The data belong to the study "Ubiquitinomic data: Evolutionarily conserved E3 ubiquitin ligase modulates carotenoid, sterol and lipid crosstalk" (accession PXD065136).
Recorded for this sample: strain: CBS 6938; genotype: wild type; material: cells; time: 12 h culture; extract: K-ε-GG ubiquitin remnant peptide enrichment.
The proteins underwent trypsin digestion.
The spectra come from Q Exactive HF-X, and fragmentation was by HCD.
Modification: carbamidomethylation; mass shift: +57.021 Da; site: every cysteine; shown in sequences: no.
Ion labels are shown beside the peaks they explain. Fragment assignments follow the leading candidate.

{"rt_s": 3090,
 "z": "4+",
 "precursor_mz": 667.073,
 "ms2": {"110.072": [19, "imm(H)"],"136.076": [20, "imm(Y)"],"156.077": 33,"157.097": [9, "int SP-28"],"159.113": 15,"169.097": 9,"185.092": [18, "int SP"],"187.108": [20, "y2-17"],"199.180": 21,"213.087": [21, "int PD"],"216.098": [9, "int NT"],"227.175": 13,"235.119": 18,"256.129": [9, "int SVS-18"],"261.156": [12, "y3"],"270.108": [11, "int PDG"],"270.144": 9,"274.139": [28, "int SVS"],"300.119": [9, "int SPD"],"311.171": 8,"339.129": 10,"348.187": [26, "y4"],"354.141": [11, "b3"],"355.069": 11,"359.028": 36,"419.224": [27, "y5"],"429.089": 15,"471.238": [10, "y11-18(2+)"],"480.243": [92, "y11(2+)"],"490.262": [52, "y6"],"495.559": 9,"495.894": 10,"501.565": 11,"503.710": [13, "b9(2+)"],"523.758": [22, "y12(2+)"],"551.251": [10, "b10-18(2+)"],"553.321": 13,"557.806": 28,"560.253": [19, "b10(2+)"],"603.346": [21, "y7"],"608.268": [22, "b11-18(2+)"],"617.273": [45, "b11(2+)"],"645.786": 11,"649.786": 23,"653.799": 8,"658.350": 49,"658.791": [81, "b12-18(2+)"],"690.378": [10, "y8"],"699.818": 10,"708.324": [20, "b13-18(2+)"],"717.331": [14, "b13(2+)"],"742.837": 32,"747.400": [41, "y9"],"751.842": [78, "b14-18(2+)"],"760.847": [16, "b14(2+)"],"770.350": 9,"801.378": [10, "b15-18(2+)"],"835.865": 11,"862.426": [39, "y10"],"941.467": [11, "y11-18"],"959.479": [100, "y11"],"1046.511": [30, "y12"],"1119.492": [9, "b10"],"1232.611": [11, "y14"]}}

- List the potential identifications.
  * TN(deam)HHGHTGYINTVSVSPDGSLAASGGK (prob. 0.90)

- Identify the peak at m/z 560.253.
  m/z 560.253 is labelled b10(2+), which refers to the first 10 residues (TNHHGHTGYI), charge 2+.